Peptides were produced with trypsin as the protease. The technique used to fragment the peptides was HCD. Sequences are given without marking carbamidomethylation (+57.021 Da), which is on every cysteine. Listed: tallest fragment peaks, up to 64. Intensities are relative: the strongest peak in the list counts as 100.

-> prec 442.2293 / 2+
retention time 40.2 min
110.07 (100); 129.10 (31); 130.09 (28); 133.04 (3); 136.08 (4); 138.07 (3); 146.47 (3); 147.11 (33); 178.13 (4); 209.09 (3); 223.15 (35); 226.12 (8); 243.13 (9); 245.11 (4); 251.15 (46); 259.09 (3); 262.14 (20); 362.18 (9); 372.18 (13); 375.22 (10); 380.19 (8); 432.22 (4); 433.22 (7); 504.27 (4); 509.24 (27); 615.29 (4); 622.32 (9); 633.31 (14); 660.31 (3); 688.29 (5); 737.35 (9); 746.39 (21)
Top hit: HLEELDK, very high
Mods: none | Elemental formula: C38H62N10O14 | Calculated monoisotopic mass: 882.4447 Da | Precursor neutral mass: 882.444 Da | Order not shown by the fragments: none
What each peak is:
147.11 y1
262.14 y2
375.22 y3
504.27 y4
633.31 y5
746.39 y6
251.15 b2
380.19 b3
509.24 b4
622.32 b5
737.35 b6
129.10 y1-18
130.09 y1-17
245.11 y2-17
615.29 y5-18
362.18 b3-18
223.15 a2
433.22 p-18^2+
243.13 int(LE)
259.09 int(EE)
372.18 int(LEE)
110.07 immonium H